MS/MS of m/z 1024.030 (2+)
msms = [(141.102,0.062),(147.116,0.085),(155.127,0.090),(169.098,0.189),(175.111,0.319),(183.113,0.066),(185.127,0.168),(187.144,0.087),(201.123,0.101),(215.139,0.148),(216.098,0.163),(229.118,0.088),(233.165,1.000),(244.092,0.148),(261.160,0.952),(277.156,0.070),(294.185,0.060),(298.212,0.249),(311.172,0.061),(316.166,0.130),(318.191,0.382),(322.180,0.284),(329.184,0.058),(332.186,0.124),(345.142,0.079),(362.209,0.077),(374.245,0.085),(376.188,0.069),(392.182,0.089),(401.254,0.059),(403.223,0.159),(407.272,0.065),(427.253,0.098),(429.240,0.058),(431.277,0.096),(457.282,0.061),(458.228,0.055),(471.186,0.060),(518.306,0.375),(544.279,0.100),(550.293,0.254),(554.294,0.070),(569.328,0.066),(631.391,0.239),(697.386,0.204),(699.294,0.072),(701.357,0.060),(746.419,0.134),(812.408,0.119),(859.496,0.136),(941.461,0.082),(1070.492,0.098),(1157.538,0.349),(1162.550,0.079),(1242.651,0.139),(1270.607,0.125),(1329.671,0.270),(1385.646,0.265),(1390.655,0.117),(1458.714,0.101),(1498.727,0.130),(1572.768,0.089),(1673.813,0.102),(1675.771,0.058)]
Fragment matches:
155.13  y1 +K(+8.01)
318.19  y2 +Y
431.28  y3 +L
518.31  y4 +S
631.39  y5 +I
746.42  y6 +D
859.50  y7 +L
1242.65  y10 +GYY
1329.67  y11 +S
1458.71  y12 +E
1572.77  y13 +N
1673.81  y14 +T
261.16  b2 +LF
374.25  b3 +L
457.28  b4-H2O
701.36  b6-NH3
233.17  a2
183.11  int. IS-H2O
187.14  int. LT-CO
201.12  int. IS
215.14  int. LT
216.10  int. TN
229.12  int. LD
244.09  int. NE
277.16  int. YL
311.17  int. LTN-H2O
329.18  int. LTN
345.14  int. TNE
362.21  int. FLT
392.18  int. YLD
458.23  int. LTNE
471.19  int. SGYY
Candidate sequences:
1. LFLTNESGYYLDISLYK(+8.01) [50%]
2. LFITNESGYYLDISLYK(+8.01) [50%]
These differ only by I and L, which have the same mass.

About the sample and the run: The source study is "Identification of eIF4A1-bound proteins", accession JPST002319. Sample species: Homo sapiens. Conditions of this sample: strain: HEK293; material: cells; extract: streptavidin pulldown; silac mix: light naive cells vs heavy SBP-tagged eIF4A1-expressing cells. The peptides come from proteins digested with trypsin. Instrument: Q Exactive.